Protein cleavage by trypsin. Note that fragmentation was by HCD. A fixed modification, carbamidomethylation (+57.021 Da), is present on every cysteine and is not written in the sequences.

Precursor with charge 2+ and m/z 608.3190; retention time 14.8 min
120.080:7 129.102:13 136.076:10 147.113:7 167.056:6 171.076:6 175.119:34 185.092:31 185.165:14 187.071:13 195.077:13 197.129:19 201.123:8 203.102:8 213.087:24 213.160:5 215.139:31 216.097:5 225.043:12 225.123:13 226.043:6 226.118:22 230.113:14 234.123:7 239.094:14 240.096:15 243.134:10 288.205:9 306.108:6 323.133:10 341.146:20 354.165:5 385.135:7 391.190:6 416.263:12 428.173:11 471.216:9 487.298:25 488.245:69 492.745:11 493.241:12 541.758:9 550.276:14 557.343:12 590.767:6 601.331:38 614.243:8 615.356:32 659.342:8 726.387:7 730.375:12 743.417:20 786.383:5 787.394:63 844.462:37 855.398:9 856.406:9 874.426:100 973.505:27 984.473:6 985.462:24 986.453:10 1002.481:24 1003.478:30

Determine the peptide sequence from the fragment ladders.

Precursor neutral mass is 1214.623 Da (m/z 608.3190, charge state 2+).

y ions read from the C-terminal end; the starting point is water plus a proton (19.018):
y1 175.119: +156.101 = R
y2 288.205: +113.086 = L/I
y3 416.263: +128.058 = Q
y4 487.298: +71.035 = A
y5 615.356: +128.058 = Q
y6 743.417: +128.061 = Q
y7 844.462: +101.045 = T
y8 973.505: +129.043 = E
Taking the last y ion from MH+ leaves 242.13 = possibly E + L/I, or K + N (order not shown)

Putting the steps together: <gap 242.13>ETQQAQLR. This is not a full sequence. L = Leu or Ile.

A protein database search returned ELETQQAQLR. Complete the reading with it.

EL accounts for the 242.13 gap (calc. 242.127).
Its calculated mass is 1214.626 Da, and the precursor gives 1214.623.

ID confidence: 99%
Identified fragments: 175.119 y1, 288.205 y2, 416.263 y3, 487.298 y4, 615.356 y5, 743.417 y6, 844.462 y7, 973.505 y8, 243.134 b2, 726.387 y6-NH3, 225.123 b2-H2O, 354.165 b3-H2O, 215.139 a2